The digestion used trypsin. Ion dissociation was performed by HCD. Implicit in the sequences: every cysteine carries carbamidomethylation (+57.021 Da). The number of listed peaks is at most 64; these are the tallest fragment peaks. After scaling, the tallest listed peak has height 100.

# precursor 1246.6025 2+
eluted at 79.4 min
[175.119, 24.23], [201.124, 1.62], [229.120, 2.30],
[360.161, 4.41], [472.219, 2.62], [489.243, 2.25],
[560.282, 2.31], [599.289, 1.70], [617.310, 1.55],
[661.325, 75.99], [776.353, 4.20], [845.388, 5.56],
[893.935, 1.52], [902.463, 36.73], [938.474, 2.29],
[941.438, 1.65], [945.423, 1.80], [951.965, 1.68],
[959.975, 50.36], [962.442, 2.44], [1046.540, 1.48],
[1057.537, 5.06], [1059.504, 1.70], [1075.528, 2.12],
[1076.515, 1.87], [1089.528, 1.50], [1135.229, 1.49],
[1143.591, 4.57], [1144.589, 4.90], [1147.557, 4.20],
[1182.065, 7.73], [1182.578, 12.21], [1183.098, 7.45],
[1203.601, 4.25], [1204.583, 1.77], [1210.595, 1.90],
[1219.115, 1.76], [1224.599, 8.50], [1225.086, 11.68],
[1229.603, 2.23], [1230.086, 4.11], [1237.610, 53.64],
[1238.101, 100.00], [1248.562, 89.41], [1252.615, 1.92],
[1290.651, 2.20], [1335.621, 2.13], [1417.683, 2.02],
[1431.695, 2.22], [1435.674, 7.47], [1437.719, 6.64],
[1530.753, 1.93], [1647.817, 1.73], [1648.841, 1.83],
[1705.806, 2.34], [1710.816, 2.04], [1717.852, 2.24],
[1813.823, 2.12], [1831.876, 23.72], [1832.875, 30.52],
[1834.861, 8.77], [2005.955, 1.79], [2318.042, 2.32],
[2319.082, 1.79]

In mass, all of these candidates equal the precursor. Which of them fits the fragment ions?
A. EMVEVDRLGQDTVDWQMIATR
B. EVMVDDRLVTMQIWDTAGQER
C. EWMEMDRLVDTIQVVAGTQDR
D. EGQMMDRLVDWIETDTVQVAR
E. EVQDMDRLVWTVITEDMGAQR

The answer is B, EVMVDDRLVTMQIWDTAGQER.

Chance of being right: 0.99
Explained peaks:
- y1+, 175.119
- y4+, 489.243
- y5+, 560.282
- y6+, 661.325
- y7+, 776.353
- y8+, 962.442
- y9+, 1075.528
- y12+, 1435.674
- y14+, 1647.817
- y15++, 902.463
- y16++, 959.975
- y20++, 1182.065
- b2+, 229.120
- b3+, 360.161
- b7+, 845.388
- b9+, 1057.537
- b12+, 1417.683
- b13+, 1530.753
- b15+, 1831.876
- b20+, 2318.042
- y4-NH3+, 472.219
- y8-NH3+, 945.423
- y15-NH3++, 893.935
- b8-NH3+, 941.438
- a2+, 201.124
- p-H2O++, 1237.610
- p-NH3++, 1238.101
- b15+ iso1, 1832.875